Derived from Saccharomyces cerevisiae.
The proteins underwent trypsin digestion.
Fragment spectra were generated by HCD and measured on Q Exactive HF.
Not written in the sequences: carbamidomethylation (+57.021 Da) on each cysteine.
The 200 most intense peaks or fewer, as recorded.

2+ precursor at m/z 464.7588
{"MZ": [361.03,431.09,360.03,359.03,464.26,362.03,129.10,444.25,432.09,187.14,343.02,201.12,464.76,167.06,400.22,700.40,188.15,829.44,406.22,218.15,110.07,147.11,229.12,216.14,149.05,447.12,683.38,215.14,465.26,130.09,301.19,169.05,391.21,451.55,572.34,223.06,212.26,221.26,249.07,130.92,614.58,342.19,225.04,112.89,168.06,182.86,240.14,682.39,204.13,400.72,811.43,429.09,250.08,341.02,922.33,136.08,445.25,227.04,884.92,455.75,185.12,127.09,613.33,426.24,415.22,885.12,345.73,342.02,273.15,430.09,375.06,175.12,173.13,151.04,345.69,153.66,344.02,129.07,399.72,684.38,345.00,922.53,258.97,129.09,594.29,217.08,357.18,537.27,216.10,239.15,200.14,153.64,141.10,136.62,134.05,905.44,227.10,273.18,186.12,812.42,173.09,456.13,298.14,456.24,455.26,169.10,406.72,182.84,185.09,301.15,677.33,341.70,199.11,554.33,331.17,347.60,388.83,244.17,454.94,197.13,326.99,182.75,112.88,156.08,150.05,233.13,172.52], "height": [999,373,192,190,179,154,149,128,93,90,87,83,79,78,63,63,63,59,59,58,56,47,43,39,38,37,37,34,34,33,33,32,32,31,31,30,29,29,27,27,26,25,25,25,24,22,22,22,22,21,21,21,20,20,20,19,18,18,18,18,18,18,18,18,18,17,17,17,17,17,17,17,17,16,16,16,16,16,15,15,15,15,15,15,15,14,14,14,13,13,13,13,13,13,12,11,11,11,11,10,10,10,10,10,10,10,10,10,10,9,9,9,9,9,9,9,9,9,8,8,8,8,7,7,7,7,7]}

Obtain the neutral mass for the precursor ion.
The m/z less the proton mass (1.00728), all multiplied by 2, is 927.503 Da.

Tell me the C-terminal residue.
K, that is, lysine.

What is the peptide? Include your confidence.
1. VEQKPEAK - near certain, 99%

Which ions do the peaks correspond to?
y1-H2O = 129.10; y1-NH3 = 130.09; y1 = 147.11; y2-H2O = 200.14; a2 = 201.12; y2 = 218.15; b2 = 229.12; y6-H2O 2+ = 341.70; y6-NH3 2+ = 342.19; b3 = 357.18; y7-H2O 2+ = 406.22; y7-H2O 2+ isotope = 406.72; y7 2+ = 415.22; y4-H2O = 426.24; y4 = 444.25; y4 isotope = 445.25; parent-H2O 2+ = 455.75; parent-NH3 2+ = 456.24; parent 2+ = 464.76; parent 2+ isotope = 465.26; y5-H2O = 554.33; y5 = 572.34; y6-H2O = 682.39; y6-NH3 = 683.38; y6-NH3 isotope = 684.38; y6 = 700.40; y7-H2O = 811.43; y7-NH3 = 812.42; y7 = 829.44

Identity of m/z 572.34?
At m/z 572.34 the ion is y5, which denotes the last 5 residues (KPEAK), charge 1+.

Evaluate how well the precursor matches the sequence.
The error is +0.5 ppm relative to the theoretical m/z of 464.7585.

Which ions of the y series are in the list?
y1, y2, y4, y5, y6 and y7.

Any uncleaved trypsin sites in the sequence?
Zero missed sites.